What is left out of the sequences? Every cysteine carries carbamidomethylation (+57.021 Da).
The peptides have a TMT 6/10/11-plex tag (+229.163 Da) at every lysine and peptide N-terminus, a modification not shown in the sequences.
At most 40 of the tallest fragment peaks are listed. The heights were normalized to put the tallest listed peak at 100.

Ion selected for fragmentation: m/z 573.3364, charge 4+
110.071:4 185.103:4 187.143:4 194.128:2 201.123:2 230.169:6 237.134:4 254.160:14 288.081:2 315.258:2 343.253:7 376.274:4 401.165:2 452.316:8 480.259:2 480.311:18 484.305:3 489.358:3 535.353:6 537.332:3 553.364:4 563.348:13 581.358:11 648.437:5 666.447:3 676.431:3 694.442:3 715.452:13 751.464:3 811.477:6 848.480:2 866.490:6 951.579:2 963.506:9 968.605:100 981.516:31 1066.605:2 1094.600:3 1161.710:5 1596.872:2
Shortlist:
- LHTLGDDLLDPRPEIK (high)
PTMs: only the fixed ones
Formula: C97[13C]8H174N24[15N]2O30
Monoisotopic mass: 2289.3098 Da
Bond coverage: 12 of 15
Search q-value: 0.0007
Measured neutral mass: 2289.316 Da
Annotation:
110.07	immonium H
230.17	tag ion
254.16	internal-PR
288.08	internal-GDD
315.26	a1
343.25	b1
376.27	y1
401.17	internal-LGDD
452.32	a2
480.31	b2
489.36	y2
553.36	a3
563.35	b3-H2O
581.36	b3
666.45	a4
676.43	b4-H2O
694.44	b4
715.45	y4
751.46	b5
848.48	b6-H2O
866.49	b6
951.58	y6-NH3
963.51	b7-H2O
968.61	y6
981.52	b7
1066.61	y7-NH3
1094.60	b8
1596.87	y12

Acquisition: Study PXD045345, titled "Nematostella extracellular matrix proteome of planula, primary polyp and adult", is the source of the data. The sample originates from Nematostella vectensis. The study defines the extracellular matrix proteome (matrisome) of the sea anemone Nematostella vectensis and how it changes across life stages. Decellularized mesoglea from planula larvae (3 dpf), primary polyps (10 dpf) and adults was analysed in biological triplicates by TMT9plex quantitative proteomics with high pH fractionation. Digestion enzyme: trypsin. Acquisition instrument: Q Exactive.